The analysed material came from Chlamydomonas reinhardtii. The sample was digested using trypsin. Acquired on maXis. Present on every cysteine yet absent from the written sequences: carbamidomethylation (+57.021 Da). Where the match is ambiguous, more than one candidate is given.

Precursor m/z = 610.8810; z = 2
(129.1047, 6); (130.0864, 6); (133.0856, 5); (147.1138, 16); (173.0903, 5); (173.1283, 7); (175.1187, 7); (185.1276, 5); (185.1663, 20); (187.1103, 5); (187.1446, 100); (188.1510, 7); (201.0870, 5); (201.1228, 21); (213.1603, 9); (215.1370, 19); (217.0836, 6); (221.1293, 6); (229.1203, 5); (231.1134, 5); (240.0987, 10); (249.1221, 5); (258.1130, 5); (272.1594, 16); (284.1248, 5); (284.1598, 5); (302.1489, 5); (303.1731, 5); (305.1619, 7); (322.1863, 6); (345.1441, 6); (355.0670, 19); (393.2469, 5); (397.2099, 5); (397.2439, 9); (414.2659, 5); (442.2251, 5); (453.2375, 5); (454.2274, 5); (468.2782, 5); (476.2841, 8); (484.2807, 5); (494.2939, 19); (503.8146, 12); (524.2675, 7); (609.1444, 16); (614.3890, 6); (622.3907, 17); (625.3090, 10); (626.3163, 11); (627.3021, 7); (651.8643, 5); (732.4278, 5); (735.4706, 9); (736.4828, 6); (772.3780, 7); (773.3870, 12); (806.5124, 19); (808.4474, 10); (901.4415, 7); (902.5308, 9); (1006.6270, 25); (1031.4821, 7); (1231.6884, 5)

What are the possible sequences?
TLSLAIKTFVK
Match confidence: almost certain

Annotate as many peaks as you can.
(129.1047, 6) ?; (130.0864, 6) y1-NH3; (133.0856, 5) ?; (147.1138, 16) y1; (173.0903, 5) ?; (173.1283, 7) internal-LS-CO; (175.1187, 7) ?; (185.1276, 5) internal-LA; (185.1663, 20) ?; (187.1103, 5) ?; (187.1446, 100) a2; (188.1510, 7) ?; (201.0870, 5) ?; (201.1228, 21) internal-LS; (213.1603, 9) ?; (215.1370, 19) b2; (217.0836, 6) ?; (221.1293, 6) ?; (229.1203, 5) ?; (231.1134, 5) internal-TF-H2O; (240.0987, 10) ?; (249.1221, 5) internal-TF; (258.1130, 5) ?; (272.1594, 16) internal-SLA; (284.1248, 5) ?; (284.1598, 5) b3-H2O; (302.1489, 5) ?; (303.1731, 5) ?; (305.1619, 7) ?; (322.1863, 6) ?; (345.1441, 6) ?; (355.0670, 19) ?; (393.2469, 5) y3; (397.2099, 5) ?; (397.2439, 9) b4-H2O; (414.2659, 5) internal-AIKT; (442.2251, 5) ?; (453.2375, 5) ?; (454.2274, 5) ?; (468.2782, 5) b5-H2O; (476.2841, 8) y4-H2O; (484.2807, 5) ?; (494.2939, 19) y4; (503.8146, 12) y9^2; (524.2675, 7) ?; (609.1444, 16) ?; (614.3890, 6) ?; (622.3907, 17) y5; (625.3090, 10) ?; (626.3163, 11) ?; (627.3021, 7) ?; (651.8643, 5) ?; (732.4278, 5) ?; (735.4706, 9) y6; (736.4828, 6) ?; (772.3780, 7) ?; (773.3870, 12) ?; (806.5124, 19) y7; (808.4474, 10) ?; (901.4415, 7) ?; (902.5308, 9) ?; (1006.6270, 25) y9; (1031.4821, 7) ?; (1231.6884, 5) ?

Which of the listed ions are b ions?
b2.

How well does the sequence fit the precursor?
m/z (calc) = 610.8843; error = -5.4 ppm.